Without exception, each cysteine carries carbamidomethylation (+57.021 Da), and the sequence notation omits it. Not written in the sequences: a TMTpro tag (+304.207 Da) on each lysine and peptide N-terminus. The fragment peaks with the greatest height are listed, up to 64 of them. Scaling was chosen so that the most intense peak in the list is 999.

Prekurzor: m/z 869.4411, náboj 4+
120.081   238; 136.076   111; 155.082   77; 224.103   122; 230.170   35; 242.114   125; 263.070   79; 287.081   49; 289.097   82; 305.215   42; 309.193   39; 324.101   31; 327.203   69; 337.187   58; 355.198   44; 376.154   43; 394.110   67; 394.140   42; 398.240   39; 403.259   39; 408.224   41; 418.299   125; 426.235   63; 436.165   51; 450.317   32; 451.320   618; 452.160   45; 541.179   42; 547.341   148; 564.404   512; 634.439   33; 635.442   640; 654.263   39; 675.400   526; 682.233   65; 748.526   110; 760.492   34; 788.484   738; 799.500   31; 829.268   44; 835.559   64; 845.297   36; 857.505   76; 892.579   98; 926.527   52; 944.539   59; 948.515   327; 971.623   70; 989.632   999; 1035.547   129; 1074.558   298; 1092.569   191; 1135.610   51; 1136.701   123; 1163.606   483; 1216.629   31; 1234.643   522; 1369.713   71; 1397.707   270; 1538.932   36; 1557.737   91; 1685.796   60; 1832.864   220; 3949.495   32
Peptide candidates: {"IEQLCSGAAYCQFMDM(ox)LFPGSIALK": "60%", "IEQLCSGAAYCQFM(ox)DMLFPGSIALK": "35%"}
Positional isomers that this scan does not fully resolve.
Observed mass: 3473.735 Da
What each peak is for the first candidate:
120.081  Imm-F
136.076  Imm-Y
155.082  internal PG
224.103  internal PGS-H2O
242.114  internal PGS
263.070  internal DM(ox)
289.097  internal CQ
305.215  cleaved tag
324.101  internal YC
355.198  internal PGSI
376.154  internal DM(ox)L
394.110  internal MDM(ox)
394.140  internal FMD
418.299  b1+
426.235  internal PGSIA
436.165  internal CQF
451.320  y1+
452.160  internal YCQ
541.179  internal FMDM(ox)
547.341  b2+
564.404  y2+
635.442  y3+
675.400  b3+
748.526  y4+
760.492  a4+
788.484  b4+
835.559  y5+
892.579  y6+
948.515  b5+
971.623  y7-H2O+
989.632  y7+
1035.547  b6+
1074.558  b7-H2O+
1092.569  b7+
1135.610  a8+
1136.701  y8+
1163.606  b8+
1216.629  b9-H2O+
1234.643  b9+
1369.713  a10+
1397.707  b10+
1557.737  b11+
1685.796  b12+
1832.864  b13+

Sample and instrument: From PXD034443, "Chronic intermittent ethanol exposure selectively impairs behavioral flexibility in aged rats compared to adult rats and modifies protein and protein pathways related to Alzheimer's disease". Taxonomy: Rattus norvegicus. Conditions of this sample: material: hippocampus; time: young adult (8 weeks old at start); tmt mix: ethanol gavage and water gavage rats; fraction: 16. Protease: trypsin. Mass spectrometer: Q Exactive HF.